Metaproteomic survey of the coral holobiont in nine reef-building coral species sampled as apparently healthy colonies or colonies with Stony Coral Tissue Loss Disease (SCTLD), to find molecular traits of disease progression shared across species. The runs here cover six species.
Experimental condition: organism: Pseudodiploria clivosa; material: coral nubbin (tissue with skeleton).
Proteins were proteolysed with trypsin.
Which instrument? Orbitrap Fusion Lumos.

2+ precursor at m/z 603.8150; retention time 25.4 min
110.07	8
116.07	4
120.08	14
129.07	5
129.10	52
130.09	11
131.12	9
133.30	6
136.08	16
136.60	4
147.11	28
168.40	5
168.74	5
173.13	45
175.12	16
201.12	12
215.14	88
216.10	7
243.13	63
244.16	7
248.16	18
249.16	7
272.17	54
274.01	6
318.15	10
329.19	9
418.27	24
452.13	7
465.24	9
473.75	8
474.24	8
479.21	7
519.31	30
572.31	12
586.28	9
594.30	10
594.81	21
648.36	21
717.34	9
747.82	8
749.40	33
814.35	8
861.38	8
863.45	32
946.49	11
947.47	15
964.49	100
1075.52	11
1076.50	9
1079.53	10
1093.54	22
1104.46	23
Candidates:
1. LETNTQ(+0.98)TGLTK [very high]
PTMs: deamidation on Q6; Theoretical neutral mass: 1205.6139 Da; Precursor error: +1.2 ppm; Matched intensity: 63%
Marked peaks: 147.11: y1 | 248.16: y2 | 418.27: y4 | 519.31: y5 | 648.36: y6 | 749.40: y7 | 863.45: y8 | 964.49: y9 | 1093.54: y10 | 243.13: b2 | 129.10: y1-H2O | 130.09: y1-NH3 | 946.49: y9-H2O | 947.47: y9-NH3 | 473.75: y9-H2O++ | 474.24: y9-NH3++ | 1075.52: y10-H2O | 1076.50: y10-NH3 | 215.14: a2 | 594.81: p-H2O++ | 216.10: TN internal